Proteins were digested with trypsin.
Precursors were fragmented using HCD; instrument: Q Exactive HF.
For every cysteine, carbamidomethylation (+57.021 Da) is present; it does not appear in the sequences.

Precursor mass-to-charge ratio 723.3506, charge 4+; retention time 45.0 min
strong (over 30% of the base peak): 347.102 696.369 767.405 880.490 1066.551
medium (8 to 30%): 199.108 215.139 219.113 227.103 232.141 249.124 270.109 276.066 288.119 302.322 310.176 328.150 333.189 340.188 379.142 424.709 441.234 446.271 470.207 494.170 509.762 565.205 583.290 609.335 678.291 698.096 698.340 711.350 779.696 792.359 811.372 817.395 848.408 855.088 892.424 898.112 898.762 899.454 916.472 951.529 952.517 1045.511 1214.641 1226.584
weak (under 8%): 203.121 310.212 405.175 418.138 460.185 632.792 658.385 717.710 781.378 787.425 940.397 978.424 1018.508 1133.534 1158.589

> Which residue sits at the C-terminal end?
Lysine, K.

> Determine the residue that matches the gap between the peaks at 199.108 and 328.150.
The step is 129.042; glutamate (E) has residue mass 129.043 and matches it.

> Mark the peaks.
y2 at 310.176, y3 at 470.207, y4 at 583.290, y5 at 711.350, y6 at 848.408, y6(2+) at 424.709, y8 at 1018.508, y8(2+) at 509.762, y9 at 1133.534, y10(2+) at 632.792, y19(3+) at 779.696, y20(3+) at 817.395, y21(3+) at 855.088, b2 at 199.108, b3 at 328.150, b4 at 441.234, b9-NH3 at 1066.551, int PEL at 340.188

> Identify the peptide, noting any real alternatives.
  TPELLFRPELNNSDMDGIHQLCYK, probability 0.99
Apparently also in the isolation window: FACDAIASYLTGR, charge 2, m/z 722.85; its peaks: b2 at 219.113, y2 at 232.141, y3 at 333.189, b3 at 379.142, y4 at 446.271, b4 at 494.170, b5 at 565.205, y5 at 609.335, b6 at 678.291, y6 at 696.369, y7 at 767.405, y8 at 880.490, y9 at 951.529, y11 at 1226.584